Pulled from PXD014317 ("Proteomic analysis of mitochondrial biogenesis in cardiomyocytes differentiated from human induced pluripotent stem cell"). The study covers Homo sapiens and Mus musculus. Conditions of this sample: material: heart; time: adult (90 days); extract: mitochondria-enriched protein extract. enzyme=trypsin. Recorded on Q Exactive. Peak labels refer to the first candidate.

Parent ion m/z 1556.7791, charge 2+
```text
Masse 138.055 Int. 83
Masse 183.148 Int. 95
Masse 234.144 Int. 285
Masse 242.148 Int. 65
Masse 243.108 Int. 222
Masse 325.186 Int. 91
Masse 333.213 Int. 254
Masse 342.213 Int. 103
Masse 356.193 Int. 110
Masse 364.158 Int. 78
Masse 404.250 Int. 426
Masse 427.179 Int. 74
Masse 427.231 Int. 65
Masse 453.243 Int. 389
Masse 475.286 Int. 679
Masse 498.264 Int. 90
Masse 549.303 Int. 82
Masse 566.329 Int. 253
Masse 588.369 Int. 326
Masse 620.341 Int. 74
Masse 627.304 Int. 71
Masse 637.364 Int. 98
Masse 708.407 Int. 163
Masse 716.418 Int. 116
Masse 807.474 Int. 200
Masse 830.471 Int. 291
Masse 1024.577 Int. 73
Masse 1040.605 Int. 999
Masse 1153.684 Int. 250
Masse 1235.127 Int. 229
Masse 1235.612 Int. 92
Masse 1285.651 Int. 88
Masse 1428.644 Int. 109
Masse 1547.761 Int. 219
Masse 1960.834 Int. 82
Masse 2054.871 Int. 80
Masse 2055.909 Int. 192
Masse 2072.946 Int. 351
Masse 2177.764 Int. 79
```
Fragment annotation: y2 234.144 | y3 333.213 | y4 404.250 | y5 475.286 | y6 588.369 | y8 830.471 | y10 1040.605 | y11 1153.684 | b12 1428.644 | b19 2072.946 | b4-H2O 427.179 | b19-NH3 2055.909 | parent-H2O++ 1547.761 | internal QI 242.148 | internal NQ 243.108 | internal PIN 325.186 | internal INQ 356.193 | internal PEH 364.158 | internal NQIA 427.231 | internal PINQ 453.243 | internal PINQI 566.329 | internal PINQIA 637.364
Peptide call: EVESVTPEHC(cam)IFASNTSALPINQIAAVSK (fairly confident)
Precursor error: -3.5 ppm
Intensity explained: 76%
Backbone bonds with an ion: 9 of 28
From protein: Trifunctional enzyme subunit alpha, mitochondrial (Hadha, Q8BMS1)
Protein positions: 461-489
Species: Mus musculus
Precursor neutral mass: 3111.544 Da